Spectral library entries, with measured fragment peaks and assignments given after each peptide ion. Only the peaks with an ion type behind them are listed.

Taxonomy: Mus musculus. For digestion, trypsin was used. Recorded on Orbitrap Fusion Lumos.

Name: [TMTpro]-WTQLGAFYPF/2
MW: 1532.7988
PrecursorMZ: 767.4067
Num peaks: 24
120.08 44 Imm-F
136.08 32 Imm-Y
159.09 4 Imm-W
171.11 5 LG internal
233.13 4 YP-28 internal
242.15 4 QL internal
261.12 4 YP internal
263.14 100 y2
305.21 14 cleaved tag
426.20 5 y3
463.30 10 a1
491.29 28 b1
574.33 7 b2-18
592.34 20 b2
692.40 6 a3
702.39 18 b3-18
720.40 63 b3
805.49 7 a4
833.48 18 b4
890.50 47 b5
933.55 15 a6
961.54 61 b6
1080.61 9 a7
1108.61 17 b7
Certainty: very high, 99%

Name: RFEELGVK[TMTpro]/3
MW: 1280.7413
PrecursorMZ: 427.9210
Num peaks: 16
120.08 6 Imm-F
304.18 6 b2
305.21 19 cleaved tag
405.22 7 a3
416.19 5 b3-17
433.22 20 b3
451.32 100 y1
534.27 33 a4
545.23 7 b4-17
550.39 6 y2
562.26 64 b4
607.41 9 y3
647.35 10 a5
675.35 10 b5
704.37 24 a6
732.37 50 b6
Certainty: very high, 99%

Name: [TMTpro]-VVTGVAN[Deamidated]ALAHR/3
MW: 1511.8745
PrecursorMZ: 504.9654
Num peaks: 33
110.07 9 Imm-H
141.07 3 TG-18 internal
159.08 5 TG internal
175.12 24 y1
183.11 6 VT-18 internal
187.07 6 AN[Deamidated] internal
201.12 13 VT internal
209.10 5 AH internal
258.11 5 AN[Deamidated]A internal
295.15 9 y2-17
305.21 17 cleaved tag
312.18 10 y2
366.19 6 y3-17
376.29 16 a1
383.21 28 y3
404.28 71 b1
496.30 23 y4
503.35 35 b2
567.34 53 y5
586.39 30 b3-18
604.40 21 b3
643.41 27 b4-18
661.42 100 b4
665.34 4 y6-17
682.36 47 y6
732.49 6 a5
736.37 4 y7-17
753.40 55 y7
760.49 17 b5
852.47 4 y8
909.49 10 y9
946.55 5 b7
1010.54 5 y10
Certainty: very high, 99%